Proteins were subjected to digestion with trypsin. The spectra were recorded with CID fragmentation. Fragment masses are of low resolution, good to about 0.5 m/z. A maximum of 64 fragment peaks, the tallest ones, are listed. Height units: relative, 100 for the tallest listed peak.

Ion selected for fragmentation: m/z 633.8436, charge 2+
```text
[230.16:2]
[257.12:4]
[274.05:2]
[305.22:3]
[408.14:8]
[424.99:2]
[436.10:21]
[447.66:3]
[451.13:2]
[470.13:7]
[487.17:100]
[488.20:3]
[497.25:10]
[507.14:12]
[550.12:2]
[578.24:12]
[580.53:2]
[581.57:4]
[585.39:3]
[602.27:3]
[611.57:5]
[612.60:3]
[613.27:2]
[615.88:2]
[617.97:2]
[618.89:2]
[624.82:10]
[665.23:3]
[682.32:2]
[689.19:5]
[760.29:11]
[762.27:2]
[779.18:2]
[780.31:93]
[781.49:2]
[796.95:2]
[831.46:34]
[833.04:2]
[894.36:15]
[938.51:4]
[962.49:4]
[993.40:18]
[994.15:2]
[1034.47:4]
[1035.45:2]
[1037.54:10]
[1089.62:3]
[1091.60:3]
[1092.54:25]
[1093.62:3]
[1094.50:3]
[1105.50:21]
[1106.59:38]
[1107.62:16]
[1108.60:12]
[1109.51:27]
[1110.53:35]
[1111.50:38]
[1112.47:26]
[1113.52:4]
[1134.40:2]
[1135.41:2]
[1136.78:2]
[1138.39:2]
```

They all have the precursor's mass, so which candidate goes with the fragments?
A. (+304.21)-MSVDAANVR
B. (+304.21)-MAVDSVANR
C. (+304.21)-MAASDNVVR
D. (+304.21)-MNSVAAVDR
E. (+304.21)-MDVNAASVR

C, (+304.21)-MAASDNVVR. Looking at matched b and y ions, we get 6 for A, 7 for B, 14 for C, 5 for D and 5 for E.

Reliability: high
Explained peaks: y2-NH3 at 257.12 | y2 at 274.05 | a1 at 408.14 | b1 at 436.10 | y4-NH3 at 470.13 | y4 at 487.17 | y4 M+1 at 488.20 | b2 at 507.14 | b3 at 578.24 | y5 at 602.27 | p-H2O++ at 624.82 | b4 at 665.23 | y6 at 689.19 | y7 at 760.29 | b5-H2O at 762.27 | b5 at 780.31 | b5 M+1 at 781.49 | y8 at 831.46 | b6 at 894.36 | b7 at 993.40 | b8 at 1092.54 | b8 M+1 at 1093.62